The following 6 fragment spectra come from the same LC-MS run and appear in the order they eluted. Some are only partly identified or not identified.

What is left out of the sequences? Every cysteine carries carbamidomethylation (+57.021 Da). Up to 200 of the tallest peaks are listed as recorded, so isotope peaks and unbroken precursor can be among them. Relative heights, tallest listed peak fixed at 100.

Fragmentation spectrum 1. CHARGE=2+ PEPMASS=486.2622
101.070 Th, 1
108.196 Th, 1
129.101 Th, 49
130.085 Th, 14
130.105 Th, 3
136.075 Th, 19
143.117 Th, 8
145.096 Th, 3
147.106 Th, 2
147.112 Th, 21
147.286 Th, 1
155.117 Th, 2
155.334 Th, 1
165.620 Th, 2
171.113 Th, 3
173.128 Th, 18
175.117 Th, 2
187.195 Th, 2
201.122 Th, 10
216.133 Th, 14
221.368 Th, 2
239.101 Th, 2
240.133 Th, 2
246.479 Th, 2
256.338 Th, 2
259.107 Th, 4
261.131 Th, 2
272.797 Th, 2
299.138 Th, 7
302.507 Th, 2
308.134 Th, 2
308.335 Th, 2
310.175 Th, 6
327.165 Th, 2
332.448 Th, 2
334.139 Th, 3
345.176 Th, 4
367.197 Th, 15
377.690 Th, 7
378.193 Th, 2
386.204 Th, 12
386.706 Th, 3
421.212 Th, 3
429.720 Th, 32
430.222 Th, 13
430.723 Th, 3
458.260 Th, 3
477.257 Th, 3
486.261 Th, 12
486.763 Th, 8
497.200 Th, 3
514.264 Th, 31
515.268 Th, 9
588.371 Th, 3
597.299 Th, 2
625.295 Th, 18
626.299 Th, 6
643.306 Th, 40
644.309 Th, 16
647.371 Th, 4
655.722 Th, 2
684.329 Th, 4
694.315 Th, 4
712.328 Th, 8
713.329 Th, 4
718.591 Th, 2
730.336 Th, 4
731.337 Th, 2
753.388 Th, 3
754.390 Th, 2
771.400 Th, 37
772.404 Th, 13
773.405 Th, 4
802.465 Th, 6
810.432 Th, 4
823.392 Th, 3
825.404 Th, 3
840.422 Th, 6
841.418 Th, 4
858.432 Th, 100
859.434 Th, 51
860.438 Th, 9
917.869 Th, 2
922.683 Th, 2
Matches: {"ISKEFGYK": "99%"}
Labelled peaks:
129.101	y1-H2O
130.085	y1-NH3
130.105	y1-H2O M+1
136.075	imm(Y)
147.112	y1
173.128	a2
201.122	b2
216.133	SK internal
310.175	y2
327.165	SKE-H2O internal
334.139	EFG internal
345.176	SKE internal
367.197	y3
377.690	y6-NH3++
378.193	y6-NH3++ M+1
386.204	y6++
386.706	y6++ M+1
429.720	y7++
430.222	y7++ M+1
430.723	y7++ M+2
458.260	b4
477.257	parent-H2O++
486.261	parent++
486.763	parent++ M+1
497.200	EFGY internal
514.264	y4
515.268	y4 M+1
625.295	y5-H2O
626.299	y5-H2O M+1
643.306	y5
644.309	y5 M+1
753.388	y6-H2O
754.390	y6-H2O M+1
771.400	y6
772.404	y6 M+1
773.405	y6 M+2
825.404	b7
840.422	y7-H2O
858.432	y7
859.434	y7 M+1
860.438	y7 M+2

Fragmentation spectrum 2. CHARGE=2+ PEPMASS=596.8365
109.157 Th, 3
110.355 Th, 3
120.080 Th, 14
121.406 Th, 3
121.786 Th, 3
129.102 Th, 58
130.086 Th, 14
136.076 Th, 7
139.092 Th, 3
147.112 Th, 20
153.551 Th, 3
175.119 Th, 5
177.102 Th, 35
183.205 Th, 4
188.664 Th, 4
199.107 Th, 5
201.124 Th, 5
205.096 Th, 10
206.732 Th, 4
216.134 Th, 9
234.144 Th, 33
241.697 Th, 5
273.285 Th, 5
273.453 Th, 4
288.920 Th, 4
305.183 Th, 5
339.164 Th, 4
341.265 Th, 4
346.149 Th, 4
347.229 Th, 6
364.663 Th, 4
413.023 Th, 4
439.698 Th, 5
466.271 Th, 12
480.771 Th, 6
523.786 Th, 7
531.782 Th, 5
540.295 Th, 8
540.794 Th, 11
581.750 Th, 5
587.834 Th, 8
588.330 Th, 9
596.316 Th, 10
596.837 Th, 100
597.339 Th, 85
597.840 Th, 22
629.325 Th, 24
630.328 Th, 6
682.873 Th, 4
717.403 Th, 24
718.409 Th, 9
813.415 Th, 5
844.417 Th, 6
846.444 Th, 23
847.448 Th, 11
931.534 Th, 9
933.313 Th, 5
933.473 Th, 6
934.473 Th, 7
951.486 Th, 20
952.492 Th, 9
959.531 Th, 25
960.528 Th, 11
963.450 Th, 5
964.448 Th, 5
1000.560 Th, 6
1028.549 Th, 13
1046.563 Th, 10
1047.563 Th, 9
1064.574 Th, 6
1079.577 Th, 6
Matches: {"IKGRFDELSK": "99%"}
Labelled peaks:
120.080	imm(F)
129.102	y1-H2O
130.086	y1-NH3
147.112	y1
201.124	LS internal
216.134	y2-H2O
234.144	y2
347.229	y3
523.786	b9++
531.782	y9-NH3++
540.295	y9++
587.834	parent-H2O++
588.330	parent-H2O++ M+1
596.837	parent++
597.339	parent++ M+1
597.840	parent++ M+2
717.403	b6
718.409	b6 M+1
846.444	b7
847.448	b7 M+1
931.534	a8
933.473	y8-H2O
951.486	y8
952.492	y8 M+1
959.531	b8
960.528	b8 M+1
1028.549	b9-H2O
1046.563	b9
1047.563	b9 M+1
1079.577	y9

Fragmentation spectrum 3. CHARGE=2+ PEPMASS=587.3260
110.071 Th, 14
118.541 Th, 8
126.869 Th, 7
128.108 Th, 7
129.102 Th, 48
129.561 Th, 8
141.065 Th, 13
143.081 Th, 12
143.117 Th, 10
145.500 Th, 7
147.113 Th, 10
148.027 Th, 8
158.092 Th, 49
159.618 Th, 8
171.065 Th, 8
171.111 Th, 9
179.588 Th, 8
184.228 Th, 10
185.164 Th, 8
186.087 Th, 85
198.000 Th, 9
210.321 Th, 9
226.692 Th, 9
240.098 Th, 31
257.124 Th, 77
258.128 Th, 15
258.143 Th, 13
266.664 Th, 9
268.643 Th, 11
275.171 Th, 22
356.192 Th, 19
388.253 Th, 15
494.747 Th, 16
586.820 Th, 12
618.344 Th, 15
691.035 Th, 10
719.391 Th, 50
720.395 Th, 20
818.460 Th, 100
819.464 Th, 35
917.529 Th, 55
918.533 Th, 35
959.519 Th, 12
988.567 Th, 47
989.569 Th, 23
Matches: {"NAAVVTETIQK": "99%"}
Labelled peaks:
129.102	y1-H2O
143.081	AA internal
143.117	AV-CO internal
147.113	y1
158.092	a2
171.111	AV internal
186.087	b2
240.098	b3-NH3
257.124	b3
258.128	b3 M+1
258.143	y2-NH3
275.171	y2
356.192	b4
388.253	y3
618.344	y5
719.391	y6
720.395	y6 M+1
818.460	y7
819.464	y7 M+1
917.529	y8
918.533	y8 M+1
988.567	y9
989.569	y9 M+1

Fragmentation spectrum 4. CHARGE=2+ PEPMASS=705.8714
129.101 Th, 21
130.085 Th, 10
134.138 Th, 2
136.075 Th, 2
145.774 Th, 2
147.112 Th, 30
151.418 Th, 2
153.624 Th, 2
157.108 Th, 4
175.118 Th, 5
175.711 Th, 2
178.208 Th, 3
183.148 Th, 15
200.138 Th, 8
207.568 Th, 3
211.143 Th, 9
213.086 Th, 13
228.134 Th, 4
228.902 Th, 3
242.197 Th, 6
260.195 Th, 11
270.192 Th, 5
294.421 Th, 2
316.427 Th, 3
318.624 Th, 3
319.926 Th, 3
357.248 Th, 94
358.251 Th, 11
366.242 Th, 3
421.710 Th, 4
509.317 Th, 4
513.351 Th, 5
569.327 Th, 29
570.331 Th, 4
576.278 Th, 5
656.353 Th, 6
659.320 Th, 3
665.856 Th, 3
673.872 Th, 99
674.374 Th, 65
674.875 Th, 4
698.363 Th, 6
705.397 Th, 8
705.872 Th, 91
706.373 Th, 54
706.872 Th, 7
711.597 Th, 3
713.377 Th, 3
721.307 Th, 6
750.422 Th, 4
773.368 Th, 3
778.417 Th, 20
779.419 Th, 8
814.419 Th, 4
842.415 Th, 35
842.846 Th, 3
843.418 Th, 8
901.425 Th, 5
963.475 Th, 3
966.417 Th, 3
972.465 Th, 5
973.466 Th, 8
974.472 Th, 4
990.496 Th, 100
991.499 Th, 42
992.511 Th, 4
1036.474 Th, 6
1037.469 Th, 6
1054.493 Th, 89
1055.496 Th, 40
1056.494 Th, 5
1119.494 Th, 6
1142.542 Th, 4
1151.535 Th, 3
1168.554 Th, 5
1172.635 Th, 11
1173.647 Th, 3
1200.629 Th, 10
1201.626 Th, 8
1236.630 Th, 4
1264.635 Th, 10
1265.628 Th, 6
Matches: {"RIPAAM[Oxidation]GEPDPLK": "99%"}
Labelled peaks:
129.101	y1-H2O
130.085	y1-NH3
147.112	y1
183.148	IP-CO internal
211.143	IP internal
213.086	PD internal
242.197	a2
260.195	y2
270.192	b2
357.248	y3
358.251	y3 M+1
421.710	b8++
509.317	b5
569.327	y5
570.331	y5 M+1
576.278	b11++
656.353	b6
673.872	parent-CH4SO++
674.374	parent-CH4SO++ M+1
674.875	parent-CH4SO++ M+2
698.363	y6
705.872	parent++
706.373	parent++ M+1
706.872	parent++ M+2
713.377	b7
778.417	b8-CH4SO
779.419	b8-CH4SO M+1
814.419	a8
842.415	b8
843.418	b8 M+1
973.466	y9
974.472	y9 M+1
990.496	b10-CH4SO
991.499	b10-CH4SO M+1
992.511	b10-CH4SO M+2
1036.474	b10-H2O
1037.469	b10-H2O M+1
1054.493	b10
1055.496	b10 M+1
1056.494	b10 M+2
1151.535	b11
1200.629	b12-CH4SO
1201.626	b12-CH4SO M+1
1236.630	y12-H2O
1264.635	b12
1265.628	b12 M+1

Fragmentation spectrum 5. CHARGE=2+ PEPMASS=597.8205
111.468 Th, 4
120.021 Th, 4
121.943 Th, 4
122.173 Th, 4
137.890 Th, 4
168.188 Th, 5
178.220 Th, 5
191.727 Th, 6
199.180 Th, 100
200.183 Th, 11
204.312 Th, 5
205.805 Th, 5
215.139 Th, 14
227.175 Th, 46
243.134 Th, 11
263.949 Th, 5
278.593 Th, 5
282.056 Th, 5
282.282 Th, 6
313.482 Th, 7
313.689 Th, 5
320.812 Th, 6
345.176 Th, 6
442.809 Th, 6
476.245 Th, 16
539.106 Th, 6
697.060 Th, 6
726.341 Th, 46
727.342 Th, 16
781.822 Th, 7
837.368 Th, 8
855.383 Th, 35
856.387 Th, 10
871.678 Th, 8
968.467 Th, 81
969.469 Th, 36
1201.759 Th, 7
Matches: {"LILESYNQSK": "90%"}
Labelled peaks:
199.180	a2
200.183	a2 M+1
215.139	LE-CO internal
227.175	b2
243.134	LE internal
345.176	y3-NH3
476.245	y4
726.341	y6
727.342	y6 M+1
837.368	y7-H2O
855.383	y7
856.387	y7 M+1
968.467	y8
969.469	y8 M+1

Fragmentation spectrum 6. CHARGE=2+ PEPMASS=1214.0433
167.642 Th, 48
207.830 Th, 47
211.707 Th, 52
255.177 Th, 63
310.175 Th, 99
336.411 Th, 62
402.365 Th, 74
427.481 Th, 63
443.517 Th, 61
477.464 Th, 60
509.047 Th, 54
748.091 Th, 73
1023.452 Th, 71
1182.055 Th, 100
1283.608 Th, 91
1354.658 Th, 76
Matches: {"KYAEEM[Oxidation]SM[Oxidation]AAAQMESLNSLYK": "40%", "KYAEEMSM[Oxidation]AAAQM[Oxidation]ESLNSLYK": "10%", "KYAEEM[Oxidation]SMAAAQM[Oxidation]ESLNSLYK": "10%"}
Localization is not certain.
Labelled peaks for the leading candidate:
310.175	y2
1182.055	parent-CH4SO++
1283.608	y11
1354.658	y12

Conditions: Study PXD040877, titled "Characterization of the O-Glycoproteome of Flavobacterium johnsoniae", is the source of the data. Sample: Flavobacterium johnsoniae UW101. Sample conditions: strain: UW101; extract: SDS-PAGE gel bands, trypsin digest. The proteins were cleaved with trypsin. Instrument of acquisition: Orbitrap Fusion Lumos.